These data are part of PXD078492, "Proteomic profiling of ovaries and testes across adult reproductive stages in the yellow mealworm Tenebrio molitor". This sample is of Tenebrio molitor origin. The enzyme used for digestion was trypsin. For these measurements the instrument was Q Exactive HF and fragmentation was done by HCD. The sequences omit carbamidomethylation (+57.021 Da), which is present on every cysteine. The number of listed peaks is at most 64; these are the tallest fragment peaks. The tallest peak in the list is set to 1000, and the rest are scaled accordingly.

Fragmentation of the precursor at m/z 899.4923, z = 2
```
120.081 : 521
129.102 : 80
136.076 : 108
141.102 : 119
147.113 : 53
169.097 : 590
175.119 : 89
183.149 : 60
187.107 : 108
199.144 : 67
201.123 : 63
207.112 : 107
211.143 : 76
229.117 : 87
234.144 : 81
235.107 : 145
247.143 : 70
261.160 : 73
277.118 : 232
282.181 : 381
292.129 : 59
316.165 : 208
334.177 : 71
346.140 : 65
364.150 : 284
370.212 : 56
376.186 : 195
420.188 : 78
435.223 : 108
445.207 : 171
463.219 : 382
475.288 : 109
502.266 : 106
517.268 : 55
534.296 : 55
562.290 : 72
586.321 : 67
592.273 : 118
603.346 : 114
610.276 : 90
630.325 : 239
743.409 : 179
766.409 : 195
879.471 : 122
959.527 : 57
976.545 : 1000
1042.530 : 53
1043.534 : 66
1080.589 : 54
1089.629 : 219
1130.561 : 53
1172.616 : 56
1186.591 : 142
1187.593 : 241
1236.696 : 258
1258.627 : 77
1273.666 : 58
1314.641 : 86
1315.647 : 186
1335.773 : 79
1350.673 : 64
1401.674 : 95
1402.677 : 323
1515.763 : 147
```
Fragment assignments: 120.081 imm F; 129.102 y1-H2O+; 136.076 imm Y; 147.113 y1+; 169.097 b2-H2O+; 183.149 LP-CO internal; 187.107 b2+; 201.123 IS internal; 207.112 SF-CO internal; 211.143 LP internal; 229.117 EV internal; 234.144 y2+; 235.107 SF internal; 247.143 VF internal; 261.160 FL internal; 277.118 FE internal; 292.129 YQ internal; 316.165 b3-H2O+; 334.177 b3+; 346.140 SFE-H2O internal; 364.150 SFE internal; 376.186 FEV internal; 420.188 YQQ internal; 435.223 a4+; 445.207 b4-H2O+; 463.219 b4+; 475.288 y4+; 502.266 PIYQ internal; 534.296 a5+; 562.290 b5+; 586.321 y5-NH3+; 603.346 y5+; 630.325 PIYQQ internal; 743.409 PIYQQI internal; 766.409 y6+; 959.527 y8-NH3+; 976.545 y8+; 1089.629 y9+; 1236.696 y10+; 1335.773 y11+
Candidate peptides:
  VSFEVFLPIYQQISK, 0.99
Elemental formula: C87H132N18O23 | Mass error: -0.7 ppm | Share of listed intensity explained: 71% | Cleavages seen: 11 of 14 | Source protein: Uncharacterized protein (GEV33_008960, A0A8J6L9L3) | Residues: 67-81 | Species: Tenebrio molitor | Precursor neutral mass: 1796.970 Da